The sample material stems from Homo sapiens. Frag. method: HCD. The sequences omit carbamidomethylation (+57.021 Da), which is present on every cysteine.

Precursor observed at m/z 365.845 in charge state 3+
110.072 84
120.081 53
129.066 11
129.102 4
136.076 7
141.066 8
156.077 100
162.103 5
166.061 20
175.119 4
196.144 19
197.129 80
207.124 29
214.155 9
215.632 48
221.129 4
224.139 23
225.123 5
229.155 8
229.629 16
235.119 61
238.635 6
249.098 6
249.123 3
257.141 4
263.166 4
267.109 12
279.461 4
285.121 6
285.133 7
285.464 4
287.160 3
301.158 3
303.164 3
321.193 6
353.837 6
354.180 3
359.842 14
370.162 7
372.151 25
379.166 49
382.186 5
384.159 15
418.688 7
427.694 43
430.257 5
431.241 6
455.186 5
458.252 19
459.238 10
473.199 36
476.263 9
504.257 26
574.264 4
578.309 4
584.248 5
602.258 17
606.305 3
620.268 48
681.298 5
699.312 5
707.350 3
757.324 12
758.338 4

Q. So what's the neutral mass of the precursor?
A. That works out to 1094.513 Da: (m/z − 1.00728) × 3.

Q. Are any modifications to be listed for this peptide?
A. Nope.

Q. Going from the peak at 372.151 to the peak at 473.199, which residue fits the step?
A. The observed gap, 101.048, agrees with the residue mass of threonine (T), 101.048.

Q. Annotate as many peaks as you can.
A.
ion	m/z
y1	156.077
imm H	110.072
int(PH)	235.119
imm F	120.081
y6^2	379.166
y5	620.268
y7^2	427.694
y4	473.199
int(PH-CO)	207.124
y3	372.151
b2-H2O	224.139
b4-H2O	458.252
y5-H2O	602.258
b4-H2O^2	229.629
precursor-H2O^3	359.842
y2-H2O	267.109
y6	757.324
b4-NH3	459.238
a2	214.155
b4	476.263
y6-H2O^2	370.162
int(HF)	285.133
y7-H2O^2	418.688
b4^2	238.635
y2	285.121
b3-H2O	321.193
int(PHFTSE)	699.312
b2-NH3	225.123
int(PHF)	382.186
y4-H2O	455.186
y7^3	285.464
int(FT-CO)	221.129
int(HF-CO)	257.141
b5-NH3	606.305
b5-H2O^2	303.164
b6-NH3^2	354.180
b6-NH3	707.350
int(FT)	249.123

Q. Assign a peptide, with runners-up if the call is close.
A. QLPHFTSEH
Match probability: 99%
Also possible: nothing close